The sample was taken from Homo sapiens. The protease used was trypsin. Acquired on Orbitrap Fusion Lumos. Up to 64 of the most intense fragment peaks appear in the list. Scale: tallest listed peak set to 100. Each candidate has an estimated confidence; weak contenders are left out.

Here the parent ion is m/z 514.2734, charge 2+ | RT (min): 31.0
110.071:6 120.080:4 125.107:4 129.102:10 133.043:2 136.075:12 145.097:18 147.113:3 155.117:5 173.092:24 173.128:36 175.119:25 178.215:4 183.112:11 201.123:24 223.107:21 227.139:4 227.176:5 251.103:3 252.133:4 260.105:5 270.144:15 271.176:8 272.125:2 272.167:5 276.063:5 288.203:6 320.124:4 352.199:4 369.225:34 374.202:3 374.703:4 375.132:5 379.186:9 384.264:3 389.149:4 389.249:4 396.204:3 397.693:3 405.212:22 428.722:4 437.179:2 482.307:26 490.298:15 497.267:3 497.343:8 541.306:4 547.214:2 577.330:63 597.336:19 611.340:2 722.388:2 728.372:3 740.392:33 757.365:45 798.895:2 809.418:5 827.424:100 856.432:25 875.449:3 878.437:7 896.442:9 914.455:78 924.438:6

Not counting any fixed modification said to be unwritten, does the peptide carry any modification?
Negative.

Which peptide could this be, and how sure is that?
LSSYSTTIR
Confidence: 0.99
Lower-ranked matches: none found

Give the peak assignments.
{"Y immonium": 136.075, "a2": 173.128, "y1": 175.119, "b2-H2O": 183.112, "b2": 201.123, "internal SY-CO": 223.107, "internal SY": 251.103, "b3-H2O": 270.144, "y2-NH3": 271.176, "y2": 288.203, "y3": 389.249, "y7-H2O++": 405.212, "y4": 490.298, "y5": 577.330, "y6-H2O": 722.388, "y6": 740.392, "y7-H2O": 809.418, "y7": 827.424, "y8-H2O": 896.442, "y8": 914.455}

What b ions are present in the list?
b2.

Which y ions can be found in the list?
y1, y2, y3, y4, y5, y6, y7 and y8.